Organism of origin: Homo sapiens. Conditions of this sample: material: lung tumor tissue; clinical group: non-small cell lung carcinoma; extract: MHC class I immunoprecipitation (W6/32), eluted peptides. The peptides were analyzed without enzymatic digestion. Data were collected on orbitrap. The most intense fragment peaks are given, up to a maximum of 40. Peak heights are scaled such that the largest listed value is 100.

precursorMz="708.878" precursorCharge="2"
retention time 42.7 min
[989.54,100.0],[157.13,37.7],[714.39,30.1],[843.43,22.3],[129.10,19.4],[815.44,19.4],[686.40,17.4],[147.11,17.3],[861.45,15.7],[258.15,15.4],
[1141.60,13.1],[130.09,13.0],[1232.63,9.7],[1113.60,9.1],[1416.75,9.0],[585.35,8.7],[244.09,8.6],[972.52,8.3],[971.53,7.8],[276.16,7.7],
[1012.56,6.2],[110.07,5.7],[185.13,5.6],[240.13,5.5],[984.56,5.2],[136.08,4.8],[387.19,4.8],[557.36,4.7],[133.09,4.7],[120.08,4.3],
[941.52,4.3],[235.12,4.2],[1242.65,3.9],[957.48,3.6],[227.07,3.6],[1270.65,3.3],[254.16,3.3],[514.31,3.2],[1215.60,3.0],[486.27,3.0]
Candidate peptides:
1. AIQDPRLFAEEK, probability 99%
PTMs: none
Formula: C63H101N17O20
Calculated mass: 1415.7409 Da
Share of listed intensity explained: 77%
Backbone bonds with an ion: 6 of 11
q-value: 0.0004
Species: Homo sapiens
Precursor neutral mass: 1415.741 Da
Residues the ladder does not order: A1-I2, Q3-D4, P5-F8
Annotated peaks: y1 at 147.11; y2 at 276.16; y8 at 989.54; y10 at 1232.63; b2 at 185.13; b8 at 941.52; b9 at 1012.56; b10 at 1141.60; b11 at 1270.65; y1-H2O at 129.10; y1-NH3 at 130.09; y2-H2O at 258.15; y3-H2O at 387.19; y8-H2O at 971.53; y8-NH3 at 972.52; y8-H2O^2+ at 486.27; y10-NH3 at 1215.60; a2 at 157.13; a9 at 984.56; a10 at 1113.60; a11 at 1242.65; precursor at 1416.75; QD internal at 244.09; PR internal at 254.16; PRLF internal at 514.31; PRLFA internal at 585.35; PRLFAE internal at 714.39; imm(F) at 120.08